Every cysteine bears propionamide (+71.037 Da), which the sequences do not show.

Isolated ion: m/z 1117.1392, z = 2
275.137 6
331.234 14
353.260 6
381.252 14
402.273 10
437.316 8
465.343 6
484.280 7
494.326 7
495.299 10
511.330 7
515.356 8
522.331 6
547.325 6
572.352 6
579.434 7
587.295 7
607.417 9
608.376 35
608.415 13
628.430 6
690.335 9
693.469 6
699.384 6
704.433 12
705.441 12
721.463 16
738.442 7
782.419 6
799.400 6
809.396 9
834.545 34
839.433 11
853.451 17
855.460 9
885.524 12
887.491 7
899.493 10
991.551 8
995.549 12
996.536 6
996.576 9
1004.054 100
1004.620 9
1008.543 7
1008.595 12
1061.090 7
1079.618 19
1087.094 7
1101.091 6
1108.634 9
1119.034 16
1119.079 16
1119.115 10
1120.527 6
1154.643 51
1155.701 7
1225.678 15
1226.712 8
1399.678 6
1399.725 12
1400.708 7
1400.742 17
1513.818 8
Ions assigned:
331.234,y3 +LAK
402.273,y4 +A
515.356,y5 +I
628.430,y6 +L
885.524,y8 +QE
1154.643,y11 +PGD
1225.678,y12 +A
1399.725,y13 +C
1004.054,y19 2+
437.316,b4
494.326,b5 +G
607.417,b6 +L
721.463,b7 +N
834.545,b8 +I
1008.595,b9 +C
1079.618,b10 +A
995.549,y19-NH3 2+
704.433,b7-NH3
991.551,b9-NH3
693.469,a7
1108.634,precursor-NH3 2+
381.252,int. LPIG
484.280,int. QELI
608.376,int. PIGLNI
Top hit: LLPIGLNICAPGDQELIALAK, 99%
Modifications: only the fixed ones | Elemental formula: C101H173N25O29S | Error: +3.9 ppm | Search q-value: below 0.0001 | Organism: Homo sapiens | Measured neutral mass: 2232.264 Da

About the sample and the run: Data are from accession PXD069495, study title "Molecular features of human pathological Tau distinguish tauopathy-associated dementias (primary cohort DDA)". Taxonomy: Homo sapiens. The sample: material: cerebral cortex; clinical group: Alzheimer disease; extract: sarkosyl-insoluble fraction. The proteins were cleaved with trypsin. Instrument for these spectra: timsTOF Pro.